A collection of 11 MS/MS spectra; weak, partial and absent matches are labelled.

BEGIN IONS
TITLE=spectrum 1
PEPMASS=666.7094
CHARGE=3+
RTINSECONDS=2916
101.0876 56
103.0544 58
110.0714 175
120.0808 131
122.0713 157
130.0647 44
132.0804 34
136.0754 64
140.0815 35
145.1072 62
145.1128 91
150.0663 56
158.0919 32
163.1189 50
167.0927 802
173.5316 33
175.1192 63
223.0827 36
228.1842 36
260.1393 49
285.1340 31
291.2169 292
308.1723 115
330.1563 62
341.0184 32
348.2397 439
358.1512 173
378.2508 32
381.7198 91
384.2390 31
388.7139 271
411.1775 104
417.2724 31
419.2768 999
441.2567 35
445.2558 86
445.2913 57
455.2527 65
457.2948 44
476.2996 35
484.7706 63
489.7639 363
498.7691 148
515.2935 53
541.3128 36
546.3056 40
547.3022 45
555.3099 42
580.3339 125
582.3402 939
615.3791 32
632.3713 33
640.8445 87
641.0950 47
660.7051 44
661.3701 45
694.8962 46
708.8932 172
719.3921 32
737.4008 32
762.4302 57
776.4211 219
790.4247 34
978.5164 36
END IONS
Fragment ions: {"imm. H": 110.0714, "imm. F": 120.0808, "imm. Y": 136.0754, "b1": 260.1393, "y1": 291.2169, "int IH(cam)": 308.1723, "int H(cam)Y-CO": 330.1563, "y2": 348.2397, "int H(cam)Y": 358.1512, "b4++": 381.7198, "y5++": 388.7139, "y3": 419.2768, "y6++": 445.2558, "b5++": 455.2527, "b6-H2O++": 489.7639, "b6++": 498.7691, "b7-H2O++": 546.3056, "b7++": 555.3099, "y12+++": 580.3339, "y4": 582.3402, "b3-H2O": 615.3791, "precursor-H2O+++": 660.7051, "b9++": 708.8932, "b4": 762.4302, "y5": 776.4211, "b10++": 790.4247, "b6-H2O": 978.5164}
Call: (itraq4)-DK(itraq4)TEFSIIH(cam)YAGK(itraq4) - 90%

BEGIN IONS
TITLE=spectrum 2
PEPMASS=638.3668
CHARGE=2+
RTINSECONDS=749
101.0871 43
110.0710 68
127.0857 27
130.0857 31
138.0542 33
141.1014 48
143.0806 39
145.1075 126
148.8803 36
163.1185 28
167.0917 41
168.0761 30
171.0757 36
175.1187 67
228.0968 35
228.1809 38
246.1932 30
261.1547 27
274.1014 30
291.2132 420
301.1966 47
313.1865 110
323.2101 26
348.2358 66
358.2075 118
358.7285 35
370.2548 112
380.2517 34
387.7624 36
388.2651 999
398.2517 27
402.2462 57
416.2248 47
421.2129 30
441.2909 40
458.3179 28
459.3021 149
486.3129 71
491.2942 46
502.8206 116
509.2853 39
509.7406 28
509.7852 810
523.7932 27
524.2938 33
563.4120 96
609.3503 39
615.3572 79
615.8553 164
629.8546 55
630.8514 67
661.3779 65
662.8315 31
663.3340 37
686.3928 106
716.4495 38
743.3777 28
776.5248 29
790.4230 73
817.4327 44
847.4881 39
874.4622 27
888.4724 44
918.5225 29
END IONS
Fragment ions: no assignments
Call: none found

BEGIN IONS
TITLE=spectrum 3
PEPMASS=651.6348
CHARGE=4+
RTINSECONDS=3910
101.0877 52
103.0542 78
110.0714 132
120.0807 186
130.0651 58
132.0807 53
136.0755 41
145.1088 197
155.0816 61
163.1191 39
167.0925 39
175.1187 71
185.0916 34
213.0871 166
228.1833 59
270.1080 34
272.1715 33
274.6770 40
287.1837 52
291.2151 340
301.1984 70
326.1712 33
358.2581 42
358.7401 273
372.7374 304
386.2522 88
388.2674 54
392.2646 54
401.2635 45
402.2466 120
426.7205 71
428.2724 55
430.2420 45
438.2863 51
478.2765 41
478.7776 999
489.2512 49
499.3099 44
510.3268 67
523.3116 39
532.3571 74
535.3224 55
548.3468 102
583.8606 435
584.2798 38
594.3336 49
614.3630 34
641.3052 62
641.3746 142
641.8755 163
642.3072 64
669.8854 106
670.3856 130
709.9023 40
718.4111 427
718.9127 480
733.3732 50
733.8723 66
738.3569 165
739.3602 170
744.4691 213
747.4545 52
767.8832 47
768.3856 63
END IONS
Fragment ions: {"imm. F": 120.0807, "tag ion": 145.1088, "int PG": 155.0816, "int PD-CO": 185.0916, "int PD": 213.0871, "int PGN(deam)": 270.1080, "b2++": 274.6770, "y1": 291.2151, "int PDL": 326.1712, "b4++": 372.7374, "y2-H2O": 401.2635, "y2-NH3": 402.2466, "b6++": 478.7776, "y6++": 510.3268, "y3": 532.3571, "b7++": 535.3224, "b2": 548.3468, "y7++": 583.8606, "y8++": 641.3746, "y8++ isotope": 641.8755, "y9++": 669.8854, "y9++ isotope": 670.3856, "y10-NH3++": 709.9023, "y10++": 718.4111, "y10++ isotope": 718.9127, "b4": 744.4691, "y5": 747.4545}
Call: (itraq4)-MK(itraq4)PVPDLVPGN(deam)FK(itraq4)SQLQK(itraq4) - 98%

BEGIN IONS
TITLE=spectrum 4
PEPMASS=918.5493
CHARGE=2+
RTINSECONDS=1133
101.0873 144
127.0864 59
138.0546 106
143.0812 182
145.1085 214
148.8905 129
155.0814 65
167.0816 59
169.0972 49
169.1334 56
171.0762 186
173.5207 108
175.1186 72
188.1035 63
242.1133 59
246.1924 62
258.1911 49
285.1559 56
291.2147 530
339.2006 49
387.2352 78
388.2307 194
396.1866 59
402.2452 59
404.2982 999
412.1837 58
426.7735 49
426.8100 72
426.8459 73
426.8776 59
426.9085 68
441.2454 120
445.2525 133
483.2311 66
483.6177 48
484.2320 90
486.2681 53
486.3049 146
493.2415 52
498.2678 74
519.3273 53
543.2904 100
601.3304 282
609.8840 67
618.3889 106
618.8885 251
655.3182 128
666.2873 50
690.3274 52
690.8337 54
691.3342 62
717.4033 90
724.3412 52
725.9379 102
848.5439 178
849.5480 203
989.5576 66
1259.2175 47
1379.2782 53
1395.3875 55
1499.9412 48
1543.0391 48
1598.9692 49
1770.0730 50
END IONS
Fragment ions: {"tag ion": 145.1085, "b1": 258.1911, "y1": 291.2147, "b2": 387.2352, "y2": 404.2982, "int K(itraq4)N(deam)G": 445.2525, "b6-NH3++": 486.2681, "b3": 486.3049, "y3": 519.3273, "b4": 601.3304, "y7++": 618.3889, "y5": 848.5439}
Call: (itraq4)-IEVDK(itraq4)N(deam)GK(itraq4)DLK(itraq4) - 90%

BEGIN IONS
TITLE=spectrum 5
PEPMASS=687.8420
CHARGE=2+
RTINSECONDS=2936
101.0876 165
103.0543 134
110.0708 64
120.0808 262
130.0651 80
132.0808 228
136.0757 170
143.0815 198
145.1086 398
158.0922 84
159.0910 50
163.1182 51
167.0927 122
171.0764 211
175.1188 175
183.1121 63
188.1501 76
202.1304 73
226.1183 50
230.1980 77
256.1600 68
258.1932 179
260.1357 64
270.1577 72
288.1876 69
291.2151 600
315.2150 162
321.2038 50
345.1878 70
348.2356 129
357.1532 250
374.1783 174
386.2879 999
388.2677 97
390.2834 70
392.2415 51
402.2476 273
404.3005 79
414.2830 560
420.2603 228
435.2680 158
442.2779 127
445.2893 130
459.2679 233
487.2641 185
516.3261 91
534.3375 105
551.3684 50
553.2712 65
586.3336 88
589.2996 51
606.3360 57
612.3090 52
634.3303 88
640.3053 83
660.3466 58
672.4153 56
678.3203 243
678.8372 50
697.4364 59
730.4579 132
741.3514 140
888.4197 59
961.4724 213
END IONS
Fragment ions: {"imm. F": 120.0808, "imm. Y": 136.0757, "tag ion": 145.1086, "y1-NH3": 158.0922, "y1": 175.1188, "b1": 260.1357, "b2-NH3": 357.1532, "b2": 374.1783, "a3": 459.2679, "b3": 487.2641, "y5": 553.2712, "a4": 606.3360, "b4": 634.3303, "y6": 640.3053, "precursor-H2O++": 678.8372, "y7": 741.3514, "y8": 888.4197}
Call: (itraq4)-N(deam)NLFTSSAGYR - 95%

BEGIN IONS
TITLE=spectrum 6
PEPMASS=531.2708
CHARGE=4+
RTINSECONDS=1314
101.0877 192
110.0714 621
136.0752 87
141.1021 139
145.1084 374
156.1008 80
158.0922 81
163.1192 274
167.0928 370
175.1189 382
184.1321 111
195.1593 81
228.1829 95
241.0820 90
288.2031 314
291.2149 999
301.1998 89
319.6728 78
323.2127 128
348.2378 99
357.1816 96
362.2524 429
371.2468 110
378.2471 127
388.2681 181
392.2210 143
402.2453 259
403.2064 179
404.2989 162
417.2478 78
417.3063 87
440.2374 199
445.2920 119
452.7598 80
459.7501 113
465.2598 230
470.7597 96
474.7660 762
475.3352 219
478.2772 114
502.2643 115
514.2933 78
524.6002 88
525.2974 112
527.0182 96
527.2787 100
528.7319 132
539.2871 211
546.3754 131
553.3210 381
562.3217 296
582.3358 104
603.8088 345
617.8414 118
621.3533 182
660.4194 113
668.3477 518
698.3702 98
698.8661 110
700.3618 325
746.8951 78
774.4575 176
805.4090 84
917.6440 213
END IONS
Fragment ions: {"imm. H": 110.0714, "tag ion": 145.1084, "y1": 291.2149, "y2": 362.2524, "y3": 475.3352, "y7++": 478.2772, "precursor-NH3++++": 527.0182, "y4": 546.3754, "y9-H2O++": 553.3210, "y9++": 562.3217, "y10-H2O++": 617.8414, "y5": 660.4194}
Call: (itraq4)-IHEGC(cam)EEPATH(cam)NALAK(itraq4) - 20%; alternatively (itraq4)-IH(cam)EGC(cam)EEPATHNALAK(itraq4) - 15%; alternatively anything else - 65%

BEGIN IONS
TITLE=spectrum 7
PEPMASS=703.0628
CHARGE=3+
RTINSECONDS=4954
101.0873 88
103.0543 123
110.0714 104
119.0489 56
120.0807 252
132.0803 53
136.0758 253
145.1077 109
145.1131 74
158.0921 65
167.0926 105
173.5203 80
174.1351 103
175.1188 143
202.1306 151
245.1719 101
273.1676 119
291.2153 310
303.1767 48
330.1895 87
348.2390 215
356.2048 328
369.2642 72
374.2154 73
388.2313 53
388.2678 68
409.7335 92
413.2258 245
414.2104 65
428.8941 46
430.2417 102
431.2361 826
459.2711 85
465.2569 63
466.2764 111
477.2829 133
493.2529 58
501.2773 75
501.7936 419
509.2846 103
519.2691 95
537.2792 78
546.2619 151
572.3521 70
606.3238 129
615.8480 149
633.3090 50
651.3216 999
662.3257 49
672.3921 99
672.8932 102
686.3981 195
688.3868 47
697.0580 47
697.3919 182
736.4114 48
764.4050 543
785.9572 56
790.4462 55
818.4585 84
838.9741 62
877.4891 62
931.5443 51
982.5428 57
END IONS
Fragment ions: no assignments
Call: no confident match

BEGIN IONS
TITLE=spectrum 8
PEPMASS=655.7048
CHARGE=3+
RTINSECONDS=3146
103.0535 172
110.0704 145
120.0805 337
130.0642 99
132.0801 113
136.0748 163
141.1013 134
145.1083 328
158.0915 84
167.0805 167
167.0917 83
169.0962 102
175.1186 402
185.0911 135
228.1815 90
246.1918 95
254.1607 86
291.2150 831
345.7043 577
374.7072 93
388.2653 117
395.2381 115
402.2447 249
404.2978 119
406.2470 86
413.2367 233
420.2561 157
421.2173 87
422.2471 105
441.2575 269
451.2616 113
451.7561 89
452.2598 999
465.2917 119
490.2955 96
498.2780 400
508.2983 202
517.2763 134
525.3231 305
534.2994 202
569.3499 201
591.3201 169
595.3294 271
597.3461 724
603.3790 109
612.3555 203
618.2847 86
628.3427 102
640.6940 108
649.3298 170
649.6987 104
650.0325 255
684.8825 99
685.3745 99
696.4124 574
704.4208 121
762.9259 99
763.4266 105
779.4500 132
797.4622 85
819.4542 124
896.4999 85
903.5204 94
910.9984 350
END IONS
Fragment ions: {"tag ion": 145.1083, "y1-NH3": 158.0915, "y1": 175.1186, "y7++": 413.2367, "b3": 441.2575, "b4": 498.2780, "y4-NH3": 508.2983, "y4": 525.3231, "y9++": 534.2994, "a5": 569.3499, "y5-NH3": 595.3294, "b5": 597.3461, "y5": 612.3555, "precursor-H2O+++": 649.6987, "precursor-NH3+++": 650.0325, "y12++": 684.8825, "b6": 696.4124, "y14++": 762.9259, "y14++ isotope": 763.4266, "b7-H2O": 779.4500, "b7": 797.4622}
Call: (itraq4)-PAQGVVTTLENVSPPRR - 99%

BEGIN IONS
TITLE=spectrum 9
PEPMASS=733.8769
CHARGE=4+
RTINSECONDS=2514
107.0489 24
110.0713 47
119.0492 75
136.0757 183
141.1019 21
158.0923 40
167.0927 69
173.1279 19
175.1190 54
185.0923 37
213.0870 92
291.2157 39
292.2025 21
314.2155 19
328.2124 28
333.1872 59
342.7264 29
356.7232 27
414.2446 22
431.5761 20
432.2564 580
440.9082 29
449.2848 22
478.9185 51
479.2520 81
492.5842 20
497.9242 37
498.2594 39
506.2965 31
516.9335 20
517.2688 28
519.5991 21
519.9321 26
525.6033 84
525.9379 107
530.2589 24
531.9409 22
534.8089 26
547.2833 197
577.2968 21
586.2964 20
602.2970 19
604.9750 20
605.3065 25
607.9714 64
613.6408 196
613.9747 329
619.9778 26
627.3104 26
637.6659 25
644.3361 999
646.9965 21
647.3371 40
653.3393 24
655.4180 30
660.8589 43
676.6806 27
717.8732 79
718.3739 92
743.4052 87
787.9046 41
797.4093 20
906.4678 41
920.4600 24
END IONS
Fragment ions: {"imm. H": 110.0713, "imm. Y": 136.0757, "y1-NH3": 158.0923, "y1": 175.1190, "int PD-CO": 185.0923, "int PD": 213.0870, "b3++": 328.2124, "y3": 333.1872, "y4-H2O": 414.2446, "y4": 432.2564, "b9+++": 478.9185, "b9+++ isotope": 479.2520, "b10+++": 497.9242, "b10+++ isotope": 498.2594, "b6++": 506.2965, "y5-NH3": 530.2589, "y5": 547.2833, "y6-NH3": 627.3104, "y6": 644.3361, "b3": 655.4180, "b9++": 717.8732, "b9++ isotope": 718.3739, "y7": 743.4052, "b11-H2O++": 787.9046, "y8": 906.4678}
Call: (itraq4)-K(itraq4)THIQDNH(cam)DGTYTVAYVPDVTGR - 55%; alternatively (itraq4)-K(itraq4)TH(cam)IQDNHDGTYTVAYVPDVTGR - 5%; alternatively anything else - 40%

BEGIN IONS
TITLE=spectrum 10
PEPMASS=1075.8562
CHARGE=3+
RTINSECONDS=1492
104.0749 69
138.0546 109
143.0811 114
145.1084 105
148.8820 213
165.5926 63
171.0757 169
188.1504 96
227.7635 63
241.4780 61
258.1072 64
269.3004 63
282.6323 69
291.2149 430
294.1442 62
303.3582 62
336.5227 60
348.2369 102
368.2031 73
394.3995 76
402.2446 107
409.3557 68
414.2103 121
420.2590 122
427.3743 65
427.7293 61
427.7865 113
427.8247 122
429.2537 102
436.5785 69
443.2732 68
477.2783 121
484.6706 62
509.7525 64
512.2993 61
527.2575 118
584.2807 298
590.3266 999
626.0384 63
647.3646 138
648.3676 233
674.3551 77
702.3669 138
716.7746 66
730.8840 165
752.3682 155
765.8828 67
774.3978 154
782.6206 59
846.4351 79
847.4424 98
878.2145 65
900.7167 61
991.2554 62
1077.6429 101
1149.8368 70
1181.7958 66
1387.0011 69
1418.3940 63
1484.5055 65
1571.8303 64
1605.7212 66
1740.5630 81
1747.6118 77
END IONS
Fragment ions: {"int P(ox)G-CO": 143.0811, "tag ion": 145.1084, "int P(ox)G": 171.0757, "int P(ox)GS": 258.1072, "y1": 291.2149, "y2-H2O": 402.2446, "b3": 414.2103, "y2": 420.2590, "int GP(ox)K(itraq4)": 443.2732, "y3": 477.2783, "y9++": 509.7525, "b4": 527.2575, "b5": 584.2807, "y4": 590.3266, "y11++": 702.3669, "y12++": 730.8840, "b7": 752.3682, "y13-NH3++": 765.8828, "y13++": 774.3978, "y7": 846.4351}
Call: (itraq4)-DGPP(ox)GPAGNTGAP(ox)GSP(ox)GVSGP(ox)K(itraq4)GDAGQP(ox)GEK(itraq4) - 40%; alternatively anything else - 60%

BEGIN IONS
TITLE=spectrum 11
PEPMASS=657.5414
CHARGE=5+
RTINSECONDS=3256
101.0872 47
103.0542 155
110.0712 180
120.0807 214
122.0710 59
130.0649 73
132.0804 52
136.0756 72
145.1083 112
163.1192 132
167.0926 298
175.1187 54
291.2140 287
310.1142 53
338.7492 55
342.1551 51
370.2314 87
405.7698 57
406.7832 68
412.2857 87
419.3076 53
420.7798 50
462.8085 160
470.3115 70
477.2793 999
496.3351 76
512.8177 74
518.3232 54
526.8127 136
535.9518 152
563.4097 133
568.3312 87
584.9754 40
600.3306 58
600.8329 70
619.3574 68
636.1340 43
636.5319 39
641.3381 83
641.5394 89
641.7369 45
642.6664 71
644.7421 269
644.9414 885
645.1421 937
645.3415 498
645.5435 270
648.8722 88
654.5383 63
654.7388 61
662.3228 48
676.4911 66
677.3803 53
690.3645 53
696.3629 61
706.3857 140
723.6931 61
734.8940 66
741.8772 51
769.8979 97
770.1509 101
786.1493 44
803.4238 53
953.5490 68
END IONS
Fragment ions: {"imm. H": 110.0712, "imm. F": 120.0807, "tag ion": 145.1083, "y1": 291.2140, "y3++": 338.7492, "b5++": 370.2314, "y4++": 412.2857, "y5++": 462.8085, "b7++": 477.2793, "b3-NH3": 496.3351, "y6-H2O++": 518.3232, "b8++": 526.8127, "y10+++": 535.9518, "y2": 563.4097, "y11+++": 584.9754, "b9++": 600.3306, "b9++ isotope": 600.8329, "precursor-CH4SO^5": 644.7421, "precursor-CH4SO^5 isotope": 644.9414, "precursor-CH4SO^5 2nd isotope": 645.1421, "precursor-CH4SO^5 3rd isotope": 645.3415, "y8++": 648.8722, "y3": 676.4911, "y9++": 706.3857, "y10++": 803.4238, "b7": 953.5490}
Call: (itraq4)-LVRPEVDVM(ox)C(cam)TAFH(cam)DNEETFLK(itraq4)K(itraq4) - 45%; alternatively (itraq4)-LVRPEVDVM(ox)C(cam)TAFHDNEE(cam)TFLK(itraq4)K(itraq4) - 15%; alternatively (itraq4)-LVRPEVDVM(ox)C(cam)TAFHDNE(cam)ETFLK(itraq4)K(itraq4) - 10%; alternatively anything else - 30%

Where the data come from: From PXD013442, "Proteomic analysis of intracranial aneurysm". Species of origin: Homo sapiens. Sample conditions: material: brain vessel tissue; groups in itraq mix: control and three intracranial aneurysm subgroups (pooled). For digestion, trypsin was used. Spectra were recorded on LTQ Orbitrap using HCD fragmentation.